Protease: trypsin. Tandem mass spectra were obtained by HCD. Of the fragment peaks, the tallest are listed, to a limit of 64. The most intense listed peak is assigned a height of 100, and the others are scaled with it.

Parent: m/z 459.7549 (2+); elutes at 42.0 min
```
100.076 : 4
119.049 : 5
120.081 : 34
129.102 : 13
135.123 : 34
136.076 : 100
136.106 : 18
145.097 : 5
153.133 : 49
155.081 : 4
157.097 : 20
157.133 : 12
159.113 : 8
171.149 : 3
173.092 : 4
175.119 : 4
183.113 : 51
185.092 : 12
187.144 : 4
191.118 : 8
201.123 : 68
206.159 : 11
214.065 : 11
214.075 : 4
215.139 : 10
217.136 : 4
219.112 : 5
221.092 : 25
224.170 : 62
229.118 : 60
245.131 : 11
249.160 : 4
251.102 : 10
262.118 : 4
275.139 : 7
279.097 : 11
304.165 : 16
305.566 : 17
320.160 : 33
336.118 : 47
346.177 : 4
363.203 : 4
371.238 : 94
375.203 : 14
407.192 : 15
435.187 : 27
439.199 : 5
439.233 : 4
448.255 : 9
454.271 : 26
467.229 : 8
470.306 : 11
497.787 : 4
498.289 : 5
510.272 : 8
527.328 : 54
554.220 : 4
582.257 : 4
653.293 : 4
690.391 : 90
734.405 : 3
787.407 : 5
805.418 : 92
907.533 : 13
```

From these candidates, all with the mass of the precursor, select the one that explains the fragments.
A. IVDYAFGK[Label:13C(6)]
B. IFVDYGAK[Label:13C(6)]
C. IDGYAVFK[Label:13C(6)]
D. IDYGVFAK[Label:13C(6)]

Option D, IDYGVFAK[Label:13C(6)]. Matches (b and y ions) = 2 for A, 3 for B, 5 for C and 8 for D.

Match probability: 0.99
Identified fragments: 153.133: y1 | 224.170: y2 | 371.238: y3 | 470.306: y4 | 527.328: y5 | 690.391: y6 | 805.418: y7 | 229.118: b2 | 135.123: y1-H2O | 136.106: y1-NH3 | 206.159: y2-H2O | 787.407: y7-H2O | 201.123: a2 | 129.102: int. GV-CO | 157.097: int. GV | 191.118: int. FA-CO | 219.112: int. FA | 221.092: int. YG | 251.102: int. DY-CO | 279.097: int. DY | 304.165: int. GVF | 320.160: int. YGV | 336.118: int. DYG | 375.203: int. GVFA | 435.187: int. DYGV | 467.229: int. YGVF | 120.081: imm F | 136.076: imm Y